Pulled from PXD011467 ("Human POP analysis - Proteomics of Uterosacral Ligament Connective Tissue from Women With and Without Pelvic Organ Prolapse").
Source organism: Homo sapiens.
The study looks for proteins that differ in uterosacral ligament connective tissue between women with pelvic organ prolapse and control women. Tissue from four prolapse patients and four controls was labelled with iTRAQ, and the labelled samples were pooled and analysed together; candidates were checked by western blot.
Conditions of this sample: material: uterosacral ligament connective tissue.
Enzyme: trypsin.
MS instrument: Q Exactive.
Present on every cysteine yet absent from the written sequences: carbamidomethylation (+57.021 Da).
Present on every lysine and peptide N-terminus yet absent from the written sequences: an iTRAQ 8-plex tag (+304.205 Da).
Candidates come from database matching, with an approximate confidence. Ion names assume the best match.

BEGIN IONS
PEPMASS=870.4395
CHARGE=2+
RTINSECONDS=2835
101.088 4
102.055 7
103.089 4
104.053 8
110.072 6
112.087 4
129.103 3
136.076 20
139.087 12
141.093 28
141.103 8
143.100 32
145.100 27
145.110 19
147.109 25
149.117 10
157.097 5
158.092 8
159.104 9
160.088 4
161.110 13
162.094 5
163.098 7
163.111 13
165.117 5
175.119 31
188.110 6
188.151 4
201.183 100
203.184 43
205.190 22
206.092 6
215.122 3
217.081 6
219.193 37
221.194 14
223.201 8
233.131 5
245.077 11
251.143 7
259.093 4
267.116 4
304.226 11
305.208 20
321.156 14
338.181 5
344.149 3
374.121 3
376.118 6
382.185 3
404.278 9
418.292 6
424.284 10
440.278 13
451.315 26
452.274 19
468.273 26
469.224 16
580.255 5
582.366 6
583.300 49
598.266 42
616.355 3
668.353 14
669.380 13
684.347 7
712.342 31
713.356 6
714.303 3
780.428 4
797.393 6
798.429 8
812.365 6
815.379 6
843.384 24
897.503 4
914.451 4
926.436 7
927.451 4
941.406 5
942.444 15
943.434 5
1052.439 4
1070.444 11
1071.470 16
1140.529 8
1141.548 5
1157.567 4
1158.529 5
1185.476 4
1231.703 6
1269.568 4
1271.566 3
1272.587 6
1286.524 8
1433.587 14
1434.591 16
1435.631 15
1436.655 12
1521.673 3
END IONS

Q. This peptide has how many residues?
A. A total of 9 residues.

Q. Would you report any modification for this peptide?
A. No modification to report.

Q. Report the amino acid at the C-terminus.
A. Lysine, K.

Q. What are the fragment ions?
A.
mz,ion
583.300,b2
712.342,b3
451.315,y1
468.273,b1
843.384,b4
136.076,Y immonium
305.208,tag ion
1071.470,b6
942.444,b5
440.278,a1
669.380,y3
104.053,M immonium
798.429,y4
1140.529,b7-H2O
684.347,a3
102.055,E immonium
582.366,y2
1272.587,y8
376.118,internal-DEM
1158.529,b7
1157.567,y7
897.503,y5
914.451,a5
780.428,y4-H2O
1271.566,b8-H2O

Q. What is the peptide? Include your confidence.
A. YDEMVESMK - 99%

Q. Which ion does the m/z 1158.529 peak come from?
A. The ion observed at m/z 1158.529 is b7. It represents the first 7 residues (YDEMVES), charge 1+.

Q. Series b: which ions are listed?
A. b1, b2, b3, b4, b5, b6 and b7.

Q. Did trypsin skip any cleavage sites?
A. No missed cleavages.